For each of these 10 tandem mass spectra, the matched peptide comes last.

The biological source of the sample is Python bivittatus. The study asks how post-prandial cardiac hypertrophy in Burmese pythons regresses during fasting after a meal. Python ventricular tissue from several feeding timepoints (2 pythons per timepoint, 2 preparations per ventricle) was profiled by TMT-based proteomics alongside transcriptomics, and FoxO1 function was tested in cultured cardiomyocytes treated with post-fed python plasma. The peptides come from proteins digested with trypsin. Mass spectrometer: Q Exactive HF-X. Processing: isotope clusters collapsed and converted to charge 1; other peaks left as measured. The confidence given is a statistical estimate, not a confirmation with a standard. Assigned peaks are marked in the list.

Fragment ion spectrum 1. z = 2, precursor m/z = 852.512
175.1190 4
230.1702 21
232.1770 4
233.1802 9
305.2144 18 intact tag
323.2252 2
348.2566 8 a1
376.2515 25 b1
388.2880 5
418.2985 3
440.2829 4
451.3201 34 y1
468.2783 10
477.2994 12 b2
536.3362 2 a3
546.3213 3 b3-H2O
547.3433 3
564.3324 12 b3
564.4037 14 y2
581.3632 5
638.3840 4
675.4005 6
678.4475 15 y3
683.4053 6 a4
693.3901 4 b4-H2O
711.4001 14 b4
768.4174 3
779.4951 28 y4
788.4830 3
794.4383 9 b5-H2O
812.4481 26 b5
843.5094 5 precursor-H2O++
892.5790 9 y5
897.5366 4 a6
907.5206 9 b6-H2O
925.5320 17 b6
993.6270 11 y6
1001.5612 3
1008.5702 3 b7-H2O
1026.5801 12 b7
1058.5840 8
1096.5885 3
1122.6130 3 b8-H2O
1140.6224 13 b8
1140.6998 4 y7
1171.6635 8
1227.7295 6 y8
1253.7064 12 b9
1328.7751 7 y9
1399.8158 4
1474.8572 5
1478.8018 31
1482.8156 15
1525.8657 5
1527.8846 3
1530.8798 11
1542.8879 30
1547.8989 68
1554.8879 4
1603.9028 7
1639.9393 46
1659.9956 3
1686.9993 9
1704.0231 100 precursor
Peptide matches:
1. (tmtpro)-ATSFTITNLK(tmtpro), 0.99
Intensity explained: 56%
Organism: Python bivittatus

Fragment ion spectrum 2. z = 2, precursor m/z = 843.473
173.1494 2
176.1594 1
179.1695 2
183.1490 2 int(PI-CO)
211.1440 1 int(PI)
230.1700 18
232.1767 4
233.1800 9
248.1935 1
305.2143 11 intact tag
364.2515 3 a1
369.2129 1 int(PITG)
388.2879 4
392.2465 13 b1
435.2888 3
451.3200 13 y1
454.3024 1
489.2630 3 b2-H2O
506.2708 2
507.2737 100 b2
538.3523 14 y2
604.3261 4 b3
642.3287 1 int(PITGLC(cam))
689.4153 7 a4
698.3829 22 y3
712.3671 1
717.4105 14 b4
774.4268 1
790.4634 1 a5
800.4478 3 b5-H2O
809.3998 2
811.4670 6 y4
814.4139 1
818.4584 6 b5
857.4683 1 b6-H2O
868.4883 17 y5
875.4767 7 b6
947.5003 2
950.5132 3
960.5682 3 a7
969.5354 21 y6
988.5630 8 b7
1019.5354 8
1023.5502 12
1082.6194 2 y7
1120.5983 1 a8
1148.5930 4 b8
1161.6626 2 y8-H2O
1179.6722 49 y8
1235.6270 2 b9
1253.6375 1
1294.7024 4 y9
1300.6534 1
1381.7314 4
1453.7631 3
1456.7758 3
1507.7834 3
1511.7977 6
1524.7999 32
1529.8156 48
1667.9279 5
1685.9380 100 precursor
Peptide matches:
1. (tmtpro)-SDPITGLC(cam)SK(tmtpro), 0.99
Intensity explained: 71%
Organism: Python bivittatus

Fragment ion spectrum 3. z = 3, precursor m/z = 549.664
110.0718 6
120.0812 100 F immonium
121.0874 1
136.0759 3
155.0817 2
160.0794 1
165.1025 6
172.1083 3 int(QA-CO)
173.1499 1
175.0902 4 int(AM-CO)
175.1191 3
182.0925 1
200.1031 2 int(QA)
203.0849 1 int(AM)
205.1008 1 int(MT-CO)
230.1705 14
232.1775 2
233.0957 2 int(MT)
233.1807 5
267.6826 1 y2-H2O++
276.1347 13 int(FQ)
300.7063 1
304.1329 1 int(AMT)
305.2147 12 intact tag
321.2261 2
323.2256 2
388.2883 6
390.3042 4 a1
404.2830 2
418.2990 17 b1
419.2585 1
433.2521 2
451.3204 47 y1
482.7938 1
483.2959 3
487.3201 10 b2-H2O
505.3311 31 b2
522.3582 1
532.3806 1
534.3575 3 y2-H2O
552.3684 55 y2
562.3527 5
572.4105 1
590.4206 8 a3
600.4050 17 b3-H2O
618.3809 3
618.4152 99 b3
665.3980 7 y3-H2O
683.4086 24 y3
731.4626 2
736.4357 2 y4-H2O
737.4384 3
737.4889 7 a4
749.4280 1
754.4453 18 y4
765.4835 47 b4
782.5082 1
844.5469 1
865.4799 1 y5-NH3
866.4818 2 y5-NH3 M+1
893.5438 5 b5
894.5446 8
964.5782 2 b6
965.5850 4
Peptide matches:
1. (tmtpro)-ISLFQAMTK(tmtpro), 0.99
Intensity explained: 85%
Organism: Python bivittatus

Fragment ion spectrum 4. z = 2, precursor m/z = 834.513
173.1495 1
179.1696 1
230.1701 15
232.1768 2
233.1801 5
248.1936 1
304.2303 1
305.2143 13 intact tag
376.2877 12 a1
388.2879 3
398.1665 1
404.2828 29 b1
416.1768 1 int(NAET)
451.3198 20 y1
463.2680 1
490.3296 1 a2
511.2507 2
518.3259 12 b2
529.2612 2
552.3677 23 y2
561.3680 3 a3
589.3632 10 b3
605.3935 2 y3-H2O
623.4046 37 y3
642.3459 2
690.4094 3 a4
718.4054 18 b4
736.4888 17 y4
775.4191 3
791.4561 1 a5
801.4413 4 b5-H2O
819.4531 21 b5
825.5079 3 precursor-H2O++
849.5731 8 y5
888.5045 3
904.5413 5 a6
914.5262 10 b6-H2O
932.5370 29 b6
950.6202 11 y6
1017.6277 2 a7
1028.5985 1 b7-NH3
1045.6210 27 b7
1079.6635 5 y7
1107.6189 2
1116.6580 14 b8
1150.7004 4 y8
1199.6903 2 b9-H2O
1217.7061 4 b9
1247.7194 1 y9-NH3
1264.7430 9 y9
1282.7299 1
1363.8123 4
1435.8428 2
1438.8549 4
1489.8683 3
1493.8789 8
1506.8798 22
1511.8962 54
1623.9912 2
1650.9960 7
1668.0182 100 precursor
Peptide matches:
1. (tmtpro)-VNAETLIATK(tmtpro), 0.99
Intensity explained: 75%
Organism: Python bivittatus

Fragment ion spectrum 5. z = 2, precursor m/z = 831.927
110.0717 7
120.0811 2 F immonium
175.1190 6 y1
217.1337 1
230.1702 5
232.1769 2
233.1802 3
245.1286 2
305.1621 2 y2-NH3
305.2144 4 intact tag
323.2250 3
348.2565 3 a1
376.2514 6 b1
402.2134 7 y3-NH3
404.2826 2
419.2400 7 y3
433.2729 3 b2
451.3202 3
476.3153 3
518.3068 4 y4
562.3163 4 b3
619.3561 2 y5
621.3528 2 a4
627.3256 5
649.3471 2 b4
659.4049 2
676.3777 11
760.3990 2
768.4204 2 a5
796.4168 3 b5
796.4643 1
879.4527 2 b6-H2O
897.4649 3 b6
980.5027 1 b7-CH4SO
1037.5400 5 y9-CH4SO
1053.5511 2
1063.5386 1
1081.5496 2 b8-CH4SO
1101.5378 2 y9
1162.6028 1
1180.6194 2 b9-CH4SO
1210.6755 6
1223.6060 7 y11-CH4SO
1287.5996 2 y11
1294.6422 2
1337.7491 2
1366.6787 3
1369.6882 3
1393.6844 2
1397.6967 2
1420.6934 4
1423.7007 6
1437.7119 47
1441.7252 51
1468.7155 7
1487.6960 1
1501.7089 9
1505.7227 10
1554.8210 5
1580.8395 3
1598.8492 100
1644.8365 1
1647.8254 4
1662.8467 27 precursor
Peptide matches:
1. (tmtpro)-AGESFTM(ox)TVPFR, 0.90
Intensity explained: 25%
Organism: Python bivittatus

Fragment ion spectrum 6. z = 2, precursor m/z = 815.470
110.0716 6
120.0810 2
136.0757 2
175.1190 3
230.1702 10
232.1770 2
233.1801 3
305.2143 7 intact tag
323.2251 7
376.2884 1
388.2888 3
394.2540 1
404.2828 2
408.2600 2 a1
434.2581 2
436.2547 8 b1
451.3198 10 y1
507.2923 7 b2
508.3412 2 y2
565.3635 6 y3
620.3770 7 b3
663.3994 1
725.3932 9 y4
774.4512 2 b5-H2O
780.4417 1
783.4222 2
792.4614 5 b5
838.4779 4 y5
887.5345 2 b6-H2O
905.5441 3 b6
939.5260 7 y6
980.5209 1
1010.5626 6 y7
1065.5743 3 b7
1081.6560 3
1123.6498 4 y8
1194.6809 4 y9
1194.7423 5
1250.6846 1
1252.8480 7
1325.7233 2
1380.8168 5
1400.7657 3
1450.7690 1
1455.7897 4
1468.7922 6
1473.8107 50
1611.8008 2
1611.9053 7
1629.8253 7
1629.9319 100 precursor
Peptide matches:
1. (tmtpro)-MALATLC(cam)GGK(tmtpro), 0.99
Intensity explained: 56%
Organism: Python bivittatus

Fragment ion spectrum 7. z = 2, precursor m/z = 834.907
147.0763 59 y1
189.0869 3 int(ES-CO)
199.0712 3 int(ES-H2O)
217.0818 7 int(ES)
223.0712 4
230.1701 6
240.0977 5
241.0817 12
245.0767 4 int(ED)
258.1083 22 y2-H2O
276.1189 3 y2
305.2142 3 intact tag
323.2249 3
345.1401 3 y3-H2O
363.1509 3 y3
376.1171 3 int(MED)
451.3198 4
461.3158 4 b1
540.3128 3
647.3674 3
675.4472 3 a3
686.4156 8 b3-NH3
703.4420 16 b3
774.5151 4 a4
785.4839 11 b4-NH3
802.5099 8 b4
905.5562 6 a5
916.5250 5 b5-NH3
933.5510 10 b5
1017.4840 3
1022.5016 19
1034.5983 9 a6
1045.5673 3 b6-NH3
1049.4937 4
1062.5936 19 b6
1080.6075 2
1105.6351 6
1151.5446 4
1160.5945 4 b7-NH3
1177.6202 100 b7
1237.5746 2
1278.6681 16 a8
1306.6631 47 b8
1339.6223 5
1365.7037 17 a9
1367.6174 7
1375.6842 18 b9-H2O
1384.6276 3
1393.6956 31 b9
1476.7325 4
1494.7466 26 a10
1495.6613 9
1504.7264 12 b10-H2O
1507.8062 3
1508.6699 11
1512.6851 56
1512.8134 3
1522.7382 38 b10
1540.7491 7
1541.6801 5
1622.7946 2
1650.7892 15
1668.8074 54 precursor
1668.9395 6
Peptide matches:
1. (tmtpro)-RIEVMEDESEQ, 0.99
Intensity explained: 73%
Organism: Python bivittatus

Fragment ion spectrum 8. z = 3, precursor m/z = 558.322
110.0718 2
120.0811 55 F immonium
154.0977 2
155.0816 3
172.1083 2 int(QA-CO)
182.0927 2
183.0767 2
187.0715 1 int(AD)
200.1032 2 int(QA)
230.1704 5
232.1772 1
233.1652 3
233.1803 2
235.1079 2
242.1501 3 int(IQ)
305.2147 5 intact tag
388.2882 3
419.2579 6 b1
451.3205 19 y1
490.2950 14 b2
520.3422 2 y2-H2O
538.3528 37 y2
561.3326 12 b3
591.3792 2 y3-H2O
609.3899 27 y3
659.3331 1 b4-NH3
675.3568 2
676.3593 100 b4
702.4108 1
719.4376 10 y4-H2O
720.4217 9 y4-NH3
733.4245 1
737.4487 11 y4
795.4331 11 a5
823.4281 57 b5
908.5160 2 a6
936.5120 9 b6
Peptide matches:
1. (tmtpro)-NAADFIQASK(tmtpro), 0.99
Intensity explained: 93%
Organism: Python bivittatus

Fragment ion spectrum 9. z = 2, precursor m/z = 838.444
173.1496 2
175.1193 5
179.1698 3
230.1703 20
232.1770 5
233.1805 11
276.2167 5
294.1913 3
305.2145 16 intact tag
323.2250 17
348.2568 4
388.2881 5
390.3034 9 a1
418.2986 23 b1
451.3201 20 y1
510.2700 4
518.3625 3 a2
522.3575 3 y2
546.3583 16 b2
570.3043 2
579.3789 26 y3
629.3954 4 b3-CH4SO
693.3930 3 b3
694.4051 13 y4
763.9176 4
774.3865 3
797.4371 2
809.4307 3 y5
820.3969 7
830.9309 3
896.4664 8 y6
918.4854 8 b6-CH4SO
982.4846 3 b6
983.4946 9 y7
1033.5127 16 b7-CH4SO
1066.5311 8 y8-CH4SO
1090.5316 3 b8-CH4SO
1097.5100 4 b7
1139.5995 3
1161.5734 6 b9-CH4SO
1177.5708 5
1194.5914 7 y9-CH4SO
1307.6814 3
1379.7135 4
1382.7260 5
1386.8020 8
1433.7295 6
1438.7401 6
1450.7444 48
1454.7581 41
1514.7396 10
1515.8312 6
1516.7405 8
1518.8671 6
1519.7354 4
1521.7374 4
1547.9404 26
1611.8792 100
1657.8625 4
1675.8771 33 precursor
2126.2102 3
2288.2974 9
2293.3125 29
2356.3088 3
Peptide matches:
1. (tmtpro)-LQM(ox)SSDDGAK(tmtpro), 0.99
Intensity explained: 35%
Organism: Python bivittatus

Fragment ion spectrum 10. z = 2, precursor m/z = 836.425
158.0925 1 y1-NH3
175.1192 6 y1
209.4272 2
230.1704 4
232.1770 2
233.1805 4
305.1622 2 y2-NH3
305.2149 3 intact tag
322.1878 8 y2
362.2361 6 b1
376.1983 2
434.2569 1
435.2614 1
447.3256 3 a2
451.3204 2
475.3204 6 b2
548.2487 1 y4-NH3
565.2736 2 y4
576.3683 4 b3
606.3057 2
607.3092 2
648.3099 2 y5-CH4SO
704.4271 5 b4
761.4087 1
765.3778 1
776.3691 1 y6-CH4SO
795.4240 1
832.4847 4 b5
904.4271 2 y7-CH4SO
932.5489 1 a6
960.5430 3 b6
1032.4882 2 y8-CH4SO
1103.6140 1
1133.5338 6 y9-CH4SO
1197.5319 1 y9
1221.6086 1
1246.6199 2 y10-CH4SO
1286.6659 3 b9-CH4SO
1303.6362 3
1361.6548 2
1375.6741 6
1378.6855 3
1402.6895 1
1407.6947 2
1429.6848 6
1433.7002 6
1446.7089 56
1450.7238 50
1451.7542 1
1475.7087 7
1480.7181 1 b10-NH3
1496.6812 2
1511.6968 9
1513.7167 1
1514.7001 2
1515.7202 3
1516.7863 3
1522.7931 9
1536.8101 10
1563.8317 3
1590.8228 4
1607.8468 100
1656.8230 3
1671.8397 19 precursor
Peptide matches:
1. (tmtpro)-GITQQQM(ox)NEFR, 0.90
Intensity explained: 23%
Organism: Python bivittatus